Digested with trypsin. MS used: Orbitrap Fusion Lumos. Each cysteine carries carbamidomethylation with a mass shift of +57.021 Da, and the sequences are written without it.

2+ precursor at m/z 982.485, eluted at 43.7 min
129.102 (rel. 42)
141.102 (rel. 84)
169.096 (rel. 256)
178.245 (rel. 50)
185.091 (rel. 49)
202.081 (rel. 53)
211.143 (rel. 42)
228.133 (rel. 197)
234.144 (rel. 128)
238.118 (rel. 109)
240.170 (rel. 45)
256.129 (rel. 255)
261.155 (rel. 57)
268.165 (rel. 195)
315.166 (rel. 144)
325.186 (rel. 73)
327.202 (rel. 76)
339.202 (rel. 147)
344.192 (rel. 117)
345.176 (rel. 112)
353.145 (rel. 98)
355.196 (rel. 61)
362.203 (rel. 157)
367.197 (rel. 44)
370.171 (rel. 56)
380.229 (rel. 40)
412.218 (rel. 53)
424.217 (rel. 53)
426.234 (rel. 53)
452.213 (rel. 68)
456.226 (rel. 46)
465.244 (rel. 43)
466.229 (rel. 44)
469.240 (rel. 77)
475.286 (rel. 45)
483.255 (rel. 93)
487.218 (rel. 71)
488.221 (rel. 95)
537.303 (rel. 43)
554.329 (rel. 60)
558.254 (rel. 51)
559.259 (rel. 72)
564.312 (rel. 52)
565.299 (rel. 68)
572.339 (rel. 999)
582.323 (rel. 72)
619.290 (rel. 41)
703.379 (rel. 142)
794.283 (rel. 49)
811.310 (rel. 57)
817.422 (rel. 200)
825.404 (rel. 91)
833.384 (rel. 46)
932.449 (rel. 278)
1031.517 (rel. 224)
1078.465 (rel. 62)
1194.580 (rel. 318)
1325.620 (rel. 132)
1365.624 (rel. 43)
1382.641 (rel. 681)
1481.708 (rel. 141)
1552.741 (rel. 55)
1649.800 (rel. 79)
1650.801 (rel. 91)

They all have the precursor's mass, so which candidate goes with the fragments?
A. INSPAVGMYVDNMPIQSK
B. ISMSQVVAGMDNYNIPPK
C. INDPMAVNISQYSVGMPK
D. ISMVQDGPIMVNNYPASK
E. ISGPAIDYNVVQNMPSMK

A (INSPAVGMYVDNMPIQSK). Ion matches (b and y): 20 for A, 0 for B, 1 for C, 2 for D and 3 for E.

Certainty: firm, 99%
Peak labels: 129.10 (y1-H2O), 141.10 (int. PA-CO), 169.10 (int. PA), 185.09 (int. SP), 202.08 (int. NS), 211.14 (int. PI), 228.13 (b2), 234.14 (y2), 238.12 (int. SPA-H2O), 256.13 (int. SPA), 268.17 (int. PAV), 315.17 (b3), 325.19 (int. PAVG), 339.20 (int. PIQ), 344.19 (y3-H2O), 345.18 (y3-NH3), 355.20 (int. SPAV), 362.20 (y3), 370.17 (int. NSPA), 412.22 (b4), 426.23 (int. PIQS), 456.23 (int. NMPI), 465.24 (b5-H2O), 466.23 (b5-NH3), 475.29 (y4), 483.26 (b5), 554.33 (y5-H2O), 564.31 (b6-H2O), 565.30 (b6-NH3), 572.34 (y5), 582.32 (b6), 619.29 (int. PAVGMY), 703.38 (y6), 817.42 (y7), 825.40 (y15(2+)), 932.45 (y8), 1031.52 (y9), 1194.58 (y10), 1325.62 (y11), 1365.62 (y12-NH3), 1382.64 (y12), 1481.71 (y13), 1552.74 (y14), 1649.80 (y15), 1650.80 (y15 M+1)